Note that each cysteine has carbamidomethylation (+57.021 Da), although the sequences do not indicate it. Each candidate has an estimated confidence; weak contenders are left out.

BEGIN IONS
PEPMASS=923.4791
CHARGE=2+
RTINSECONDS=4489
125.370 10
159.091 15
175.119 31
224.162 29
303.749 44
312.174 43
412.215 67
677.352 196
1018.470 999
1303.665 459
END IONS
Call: STGLAITALPEDFAFHR
Confidence in the match: probable
Modifications: none | Error: +0.8 ppm | Share of listed intensity explained: 95% | Bond coverage: 5 of 16 | Source protein: 2-oxoglutarate dehydrogenase, mitochondrial (CHLRE_12g537200v5, A0A2K3D581) | Precursor neutral mass: 1844.944 Da | Residues whose order the peaks leave open: S1-I6, T7-L9, P10-D12, F13-F15
Fragment assignments:
m/z 175.12: y1
m/z 312.17: y2
m/z 412.22: b5-H2O
m/z 677.35: y5
m/z 1018.47: y8
m/z 1303.67: y11

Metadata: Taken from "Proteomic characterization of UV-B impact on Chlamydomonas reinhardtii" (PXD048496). Origin (species): Chlamydomonas reinhardtii. Experimental condition: material: cells, membrane-enriched pellet; treatment: control (UV-B blocked); time: 16 h; medium: High Salt Medium. Proteins were proteolysed with trypsin. Mass spectrometer: Q Exactive HF.